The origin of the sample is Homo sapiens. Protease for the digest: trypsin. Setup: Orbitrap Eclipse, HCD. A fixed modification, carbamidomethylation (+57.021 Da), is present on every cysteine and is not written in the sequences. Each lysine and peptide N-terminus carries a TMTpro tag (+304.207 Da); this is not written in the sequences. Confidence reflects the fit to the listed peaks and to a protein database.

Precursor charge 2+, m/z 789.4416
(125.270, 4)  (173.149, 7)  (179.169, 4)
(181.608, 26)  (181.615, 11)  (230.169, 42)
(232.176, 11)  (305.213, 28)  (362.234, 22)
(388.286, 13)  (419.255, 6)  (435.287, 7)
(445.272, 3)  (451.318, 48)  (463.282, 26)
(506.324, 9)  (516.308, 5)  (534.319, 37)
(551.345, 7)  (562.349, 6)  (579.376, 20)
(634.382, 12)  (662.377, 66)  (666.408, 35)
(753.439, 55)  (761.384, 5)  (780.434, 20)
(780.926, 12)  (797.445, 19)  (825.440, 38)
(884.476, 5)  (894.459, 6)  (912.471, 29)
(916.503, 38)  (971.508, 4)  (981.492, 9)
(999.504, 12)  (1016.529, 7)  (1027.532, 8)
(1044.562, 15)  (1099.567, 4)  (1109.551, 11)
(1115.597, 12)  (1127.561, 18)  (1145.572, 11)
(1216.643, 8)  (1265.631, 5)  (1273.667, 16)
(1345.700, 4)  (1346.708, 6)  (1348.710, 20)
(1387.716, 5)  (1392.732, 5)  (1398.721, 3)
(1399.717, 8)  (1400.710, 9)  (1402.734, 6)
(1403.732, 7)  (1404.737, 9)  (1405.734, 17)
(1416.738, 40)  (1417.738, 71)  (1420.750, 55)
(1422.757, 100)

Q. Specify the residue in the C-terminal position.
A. Residue: lysine (K).

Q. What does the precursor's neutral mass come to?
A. Take the m/z, subtract 1.00728, multiply what remains by 2, and you get 1576.869 Da.

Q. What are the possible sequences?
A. GTAQYSSQK (prob. 99%)

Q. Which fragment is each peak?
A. y1 451.318, y2 579.376, y3 666.408, y4 753.439, y5 916.503, y6 1044.562, y7 1115.597, y8 1216.643, b1 362.234, b2 463.282, b3 534.319, b4 662.377, b5 825.440, b6 912.471, b7 999.504, b8 1127.561, y2-NH3 562.349, y6-NH3 1027.532, b2-H2O 445.272, b3-H2O 516.308, b6-H2O 894.459, b7-H2O 981.492, b8-H2O 1109.551, a2 435.287, a3 506.324, a4 634.382, a5 797.445, a6 884.476, a7 971.508, a8 1099.567, p-H2O^2+ 780.434, p-NH3^2+ 780.926, intact tag 305.213

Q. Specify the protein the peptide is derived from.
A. Plakophilin-2 (PKP2, Q99959), residues 126 to 134.

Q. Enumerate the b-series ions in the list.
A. b1, b2, b3, b4, b5, b6, b7 and b8.

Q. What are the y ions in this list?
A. y1, y2, y3, y4, y5, y6, y7 and y8.

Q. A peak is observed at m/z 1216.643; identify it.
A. m/z 1216.643 is due to y8, that is, the last 8 residues (TAQYSSQK), charge 1+.